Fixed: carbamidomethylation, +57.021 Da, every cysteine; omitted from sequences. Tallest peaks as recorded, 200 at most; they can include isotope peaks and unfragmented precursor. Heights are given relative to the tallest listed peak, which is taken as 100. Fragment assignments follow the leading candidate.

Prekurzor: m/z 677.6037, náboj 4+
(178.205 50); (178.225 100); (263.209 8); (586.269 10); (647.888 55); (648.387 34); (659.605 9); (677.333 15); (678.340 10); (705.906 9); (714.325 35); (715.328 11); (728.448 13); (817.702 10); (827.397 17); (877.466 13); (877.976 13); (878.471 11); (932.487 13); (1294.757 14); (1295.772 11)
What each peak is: y6 at 728.448, y10 at 1294.757, y10++ at 647.888, b5 at 586.269, b6 at 714.325, b7 at 827.397, y15-NH3++ at 932.487, y10++ M+1 at 648.387, b6 M+1 at 715.328, y10 M+1 at 1295.772
Top hit: IPQCSQLQEDVDPQK[+114.0429]VAFLLHK
Match confidence: low

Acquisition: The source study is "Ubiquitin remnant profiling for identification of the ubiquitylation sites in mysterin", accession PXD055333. The biological material was derived from Homo sapiens. The sample: strain: HEK293T; material: cells; genotype: mysterin RING finger and ATPase mutant (H4014N/K2426A/K2775A) overexpression; extract: K-ε-GG ubiquitin remnant peptide enrichment. Protein cleavage by trypsin. Fragment spectra were generated by HCD and measured on Orbitrap Fusion Lumos.